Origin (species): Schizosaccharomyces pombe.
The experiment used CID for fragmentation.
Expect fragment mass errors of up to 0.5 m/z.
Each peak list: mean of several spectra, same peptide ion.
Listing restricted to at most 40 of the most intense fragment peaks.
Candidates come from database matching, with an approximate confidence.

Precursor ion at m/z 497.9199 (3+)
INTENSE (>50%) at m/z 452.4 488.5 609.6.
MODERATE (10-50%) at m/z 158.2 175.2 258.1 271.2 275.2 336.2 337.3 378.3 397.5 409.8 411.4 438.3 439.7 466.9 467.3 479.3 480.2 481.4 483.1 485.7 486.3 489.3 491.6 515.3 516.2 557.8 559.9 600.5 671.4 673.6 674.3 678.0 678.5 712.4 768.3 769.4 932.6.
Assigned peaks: 452.4 is y14³⁺, 609.6 is y13²⁺, 678.0 is y14²⁺, 671.4 is y7, 275.2 is b2, 515.3 is y5, 466.9 is y10²⁺, 258.1 is y5²⁺ or b2-NH3, 439.7 is b9²⁺, 559.9 is y12²⁺, 438.3 is y9²⁺, 674.3 is b7, 409.8 is y8²⁺, 378.3 is y4, 557.8 is b11²⁺, 600.5 is y13-H2O²⁺, 336.2 is y7²⁺, 673.6 is b14²⁺, 932.6 is y10, 411.4 is b8²⁺
Putative peptide: HHVSVGGFGVHSSGK (99%)
Calculated mass: 1490.7379 Da
Intensity explained: 52%
Backbone bonds with an ion: 11 of 14
Source protein: Protein arg11, mitochondrial (arg11, P31318)
Organism: Schizosaccharomyces pombe